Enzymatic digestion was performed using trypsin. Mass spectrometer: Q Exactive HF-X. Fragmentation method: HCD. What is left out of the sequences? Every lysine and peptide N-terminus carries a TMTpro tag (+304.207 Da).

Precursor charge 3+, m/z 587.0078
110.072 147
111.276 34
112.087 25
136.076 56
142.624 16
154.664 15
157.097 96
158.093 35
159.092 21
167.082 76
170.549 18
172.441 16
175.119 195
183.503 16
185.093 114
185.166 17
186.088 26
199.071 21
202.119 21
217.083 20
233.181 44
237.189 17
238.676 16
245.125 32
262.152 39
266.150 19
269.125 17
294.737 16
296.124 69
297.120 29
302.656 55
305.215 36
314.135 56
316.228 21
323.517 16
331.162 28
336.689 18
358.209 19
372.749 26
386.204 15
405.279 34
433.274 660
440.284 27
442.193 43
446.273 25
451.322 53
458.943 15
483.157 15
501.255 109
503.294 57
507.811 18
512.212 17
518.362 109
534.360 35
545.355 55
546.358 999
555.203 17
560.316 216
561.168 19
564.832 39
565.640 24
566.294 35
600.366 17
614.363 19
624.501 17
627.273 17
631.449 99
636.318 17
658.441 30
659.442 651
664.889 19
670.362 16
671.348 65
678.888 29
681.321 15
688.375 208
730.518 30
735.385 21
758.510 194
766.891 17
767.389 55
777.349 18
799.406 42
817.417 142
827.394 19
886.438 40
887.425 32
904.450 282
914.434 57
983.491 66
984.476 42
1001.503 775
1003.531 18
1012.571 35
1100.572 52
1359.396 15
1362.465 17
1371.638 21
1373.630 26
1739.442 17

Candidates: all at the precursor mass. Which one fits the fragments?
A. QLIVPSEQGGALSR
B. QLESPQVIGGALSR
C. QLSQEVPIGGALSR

QLIVPSEQGGALSR (A). Series b and y, matched ions: 15 for A, 7 for B and 7 for C.

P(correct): 0.99
Assignments: 112.087 = immonium R-NH3; 157.097 = int. PS-CO; 158.093 = y1-NH3; 167.082 = int. PS-H2O; 175.119 = y1; 185.093 = int. PS; 186.088 = int. QG; 199.071 = int. SE-H2O; 217.083 = int. SE; 245.125 = y2-NH3; 262.152 = y2; 296.124 = int. PSE-H2O; 305.215 = intact tag; 314.135 = int. PSE; 358.209 = y3-NH3; 405.279 = a1; 433.274 = b1; 442.193 = int. PSEQ; 446.273 = y4; 501.255 = y10^2+; 503.294 = y5; 518.362 = a2; 546.358 = b2; 560.316 = y6; 631.449 = a3; 659.442 = b3; 670.362 = y7-H2O; 671.348 = y7-NH3; 688.375 = y7; 730.518 = a4; 758.510 = b4; 799.406 = y8-H2O; 817.417 = y8; 886.438 = y9-H2O; 887.425 = y9-NH3; 904.450 = y9; 983.491 = y10-H2O; 984.476 = y10-NH3; 1001.503 = y10; 1100.572 = y11